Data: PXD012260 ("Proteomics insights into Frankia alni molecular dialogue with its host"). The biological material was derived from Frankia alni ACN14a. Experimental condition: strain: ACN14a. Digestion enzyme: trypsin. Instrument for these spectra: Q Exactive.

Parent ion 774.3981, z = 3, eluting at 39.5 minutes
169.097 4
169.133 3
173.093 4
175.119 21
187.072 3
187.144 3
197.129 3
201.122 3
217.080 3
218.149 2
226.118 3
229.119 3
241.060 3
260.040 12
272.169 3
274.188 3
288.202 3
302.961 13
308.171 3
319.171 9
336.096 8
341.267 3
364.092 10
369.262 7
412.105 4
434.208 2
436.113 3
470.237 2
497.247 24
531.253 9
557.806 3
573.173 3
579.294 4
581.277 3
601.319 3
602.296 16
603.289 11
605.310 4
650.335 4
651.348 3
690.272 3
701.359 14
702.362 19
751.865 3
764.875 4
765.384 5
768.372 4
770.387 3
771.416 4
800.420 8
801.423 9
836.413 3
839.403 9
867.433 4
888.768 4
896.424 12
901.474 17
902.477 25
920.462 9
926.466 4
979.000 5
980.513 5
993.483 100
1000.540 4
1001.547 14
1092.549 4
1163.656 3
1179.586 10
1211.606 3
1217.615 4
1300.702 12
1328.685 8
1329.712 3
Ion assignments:
| m/z | ion |
|---|---|
| 175.119 | y1 +R |
| 605.310 | y5 |
| 768.372 | y6 +Y |
| 839.403 | y7 +A |
| 896.424 | y8 +G |
| 993.483 | y9 +P |
| 497.247 | y9^2+ |
| 1092.549 | y10 +V |
| 1179.586 | y11 +S |
| 369.262 | b3 +RLV |
| 1328.685 | b12 |
| 1211.606 | b11-H2O |
| 341.267 | a3 |
| 1300.702 | a12 |
| 226.118 | PGA internal |
Top hit: RLVKGEEGC(cam)LSVPGAYMEVAR
Reliability: good
Could also be: none
Organism: Frankia alni
Precursor neutral mass: 2320.172 Da
Order not shown by the fragments: R1-V3, K4-L10, M17-A20
Likely also present: LDTSEVTVVAPDSGR, charge 2, m/z 773.39; its peaks: b2 229.119, y3 319.171, y5 531.253, y7 701.359, y9 901.474, y10 1000.540